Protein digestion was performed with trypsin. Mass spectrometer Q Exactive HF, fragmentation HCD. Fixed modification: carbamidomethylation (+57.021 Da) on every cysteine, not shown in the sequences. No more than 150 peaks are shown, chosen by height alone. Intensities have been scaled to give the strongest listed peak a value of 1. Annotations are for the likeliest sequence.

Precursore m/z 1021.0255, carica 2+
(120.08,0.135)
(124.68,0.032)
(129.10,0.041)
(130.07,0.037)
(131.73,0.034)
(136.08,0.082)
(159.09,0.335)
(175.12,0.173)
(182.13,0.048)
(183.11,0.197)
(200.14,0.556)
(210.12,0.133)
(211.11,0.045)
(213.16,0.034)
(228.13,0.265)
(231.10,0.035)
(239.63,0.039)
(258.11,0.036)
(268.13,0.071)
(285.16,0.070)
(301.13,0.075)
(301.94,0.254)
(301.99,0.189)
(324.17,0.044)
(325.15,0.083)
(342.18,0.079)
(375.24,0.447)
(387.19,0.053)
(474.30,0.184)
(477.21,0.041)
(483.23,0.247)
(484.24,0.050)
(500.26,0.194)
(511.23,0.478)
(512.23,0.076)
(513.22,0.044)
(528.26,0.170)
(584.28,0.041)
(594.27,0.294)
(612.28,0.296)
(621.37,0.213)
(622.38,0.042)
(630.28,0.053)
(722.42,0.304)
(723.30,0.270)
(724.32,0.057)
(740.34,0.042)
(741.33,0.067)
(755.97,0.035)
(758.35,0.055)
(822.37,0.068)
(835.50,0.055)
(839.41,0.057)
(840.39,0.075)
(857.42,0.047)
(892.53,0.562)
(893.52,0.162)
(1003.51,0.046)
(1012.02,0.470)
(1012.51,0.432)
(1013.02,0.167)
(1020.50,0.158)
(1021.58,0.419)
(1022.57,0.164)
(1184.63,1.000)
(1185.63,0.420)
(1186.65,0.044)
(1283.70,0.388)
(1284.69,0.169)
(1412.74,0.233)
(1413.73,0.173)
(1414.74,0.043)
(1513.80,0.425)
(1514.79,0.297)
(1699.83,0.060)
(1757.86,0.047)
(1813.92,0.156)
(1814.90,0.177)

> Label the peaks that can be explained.
y1+ at 175.12 | y3+ at 375.24 | y4+ at 474.30 | y5+ at 621.37 | y6+ at 722.42 | y7+ at 835.50 | y8+ at 892.53 | y10+ at 1184.63 | y11+ at 1283.70 | y12+ at 1412.74 | y13+ at 1513.80 | y16+ at 1813.92 | b2+ at 228.13 | b3+ at 285.16 | b4+ at 342.18 | b5+ at 528.26 | b7+ at 758.35 | b8+ at 857.42 | b2-H2O+ at 210.12 | b2-NH3+ at 211.11 | b3-NH3+ at 268.13 | b4-H2O+ at 324.17 | b4-NH3+ at 325.15 | b5-NH3+ at 511.23 | b6-NH3+ at 612.28 | b7-H2O+ at 740.34 | b7-NH3+ at 741.33 | b8-H2O+ at 839.41 | b8-NH3+ at 840.39 | a2+ at 200.14 | a5+ at 500.26 | precursor-H2O++ at 1012.02 | int(TE) at 231.10 | int(GGW) at 301.13 | immonium F at 120.08 | immonium Y at 136.08 | immonium W at 159.09 | b5-NH3+ M+1 at 512.23 | y5+ M+1 at 622.38 | y8+ M+1 at 893.52 | precursor-H2O++ M+1 at 1012.51 | precursor-H2O++ M+2 at 1013.02 | y10+ M+1 at 1185.63 | y11+ M+1 at 1284.69

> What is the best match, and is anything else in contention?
{"QVGGWTEVYEGLTFVTVR": "99%"}